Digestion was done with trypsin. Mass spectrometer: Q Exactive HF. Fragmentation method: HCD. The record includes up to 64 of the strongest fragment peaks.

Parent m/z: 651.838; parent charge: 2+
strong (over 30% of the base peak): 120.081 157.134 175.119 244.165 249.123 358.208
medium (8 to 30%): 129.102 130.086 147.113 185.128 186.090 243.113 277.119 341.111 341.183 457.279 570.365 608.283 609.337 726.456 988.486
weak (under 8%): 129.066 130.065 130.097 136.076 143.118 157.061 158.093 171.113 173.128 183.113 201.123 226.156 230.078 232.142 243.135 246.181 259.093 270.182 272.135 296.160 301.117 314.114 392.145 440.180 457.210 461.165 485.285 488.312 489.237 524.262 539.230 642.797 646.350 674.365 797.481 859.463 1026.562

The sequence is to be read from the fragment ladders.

Precursor: m/z 651.838; charge: 2+; neutral mass: 1301.661 Da.

y series | from C-terminus | start H2O + H+ (19.018):
y1 147.113: +128.095 = K
y2 244.165: +97.052 = P
y3 358.208: +114.043 = N
y4 457.279: +99.071 = V
y5 570.365: +113.086 = L/I
y ion 726.456: +156.091 = possibly R, or G + V (order not shown)
y ion 797.481: +71.025 = A
y ion 1026.562: +229.081 = possibly D + N (order not shown)
MH+ - last y ion: 276.11 = possibly E + F (order not shown)

We read the b series from the N-terminus, starting from a proton (1.007):
b2 277.119: +276.112 = possibly E + F (order not shown)
b3 392.145: +115.026 = D

Between the cleavages of b 392.145 and y 797.481, by the precursor mass: 114.05 = N

Combined: <276.112>DNA<156.091>LVNPK. These steps give only the mass of each gap. Any L could be I.

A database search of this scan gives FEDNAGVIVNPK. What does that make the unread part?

276.112 Da is FE, whose residues add up to 276.111.
156.091 Da is GV, whose residues add up to 156.090.
Its calculated mass is 1301.662 Da, and the precursor gives 1301.661.

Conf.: almost certain, 99%
Identified fragments:
mz,ion
120.081,imm. F
129.066,AG internal
129.102,y1-18
130.086,y1-17
147.113,y1
226.156,y2-18
230.078,DN internal
244.165,y2
249.123,a2
270.182,GVI internal
277.119,b2
301.117,DNA internal
341.183,y3-17
358.208,y3
392.145,b3
457.279,y4
570.365,y5
726.456,y7
797.481,y8
1026.562,y10